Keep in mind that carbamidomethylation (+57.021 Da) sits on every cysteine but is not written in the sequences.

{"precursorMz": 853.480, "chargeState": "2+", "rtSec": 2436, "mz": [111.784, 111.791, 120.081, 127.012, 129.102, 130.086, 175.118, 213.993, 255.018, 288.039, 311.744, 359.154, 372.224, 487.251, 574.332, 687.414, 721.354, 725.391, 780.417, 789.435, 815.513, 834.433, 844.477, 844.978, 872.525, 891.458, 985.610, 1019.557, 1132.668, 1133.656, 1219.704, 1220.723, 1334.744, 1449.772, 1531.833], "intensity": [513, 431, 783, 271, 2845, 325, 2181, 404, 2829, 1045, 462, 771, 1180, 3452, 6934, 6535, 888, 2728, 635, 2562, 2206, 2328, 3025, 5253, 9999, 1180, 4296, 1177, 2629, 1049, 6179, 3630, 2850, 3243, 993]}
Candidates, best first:
  KKDDSFLGKLGGTLAR	99%
Calculated monoisotopic mass: 1704.9523 Da; Explained intensity: 84%; Protein match: Alpha-parvin (PARVA, Q9NVD7); Position in protein: 24-39; Organism: Homo sapiens; Precursor neutral mass: 1704.945 Da; Order taken from the database: G11-A15
Interpreted peaks:
  175.118 y1+
  574.332 y6+
  687.414 y7+
  815.513 y8+
  872.525 y9+
  985.610 y10+
  1132.668 y11+
  1219.704 y12+
  1334.744 y13+
  1449.772 y14+
  725.391 y14++
  789.435 y15++
  372.224 b3+
  487.251 b4+
  721.354 b6+
  834.433 b7+
  891.458 b8+
  1019.557 b9+
  1531.833 b15+
  780.417 y15-H2O++
  844.477 p-H2O++
  844.978 p-NH3++
  359.154 int KDD
  120.081 imm. F

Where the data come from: Derived from Homo sapiens. Digestion: trypsin. Fragmentation was done with HCD.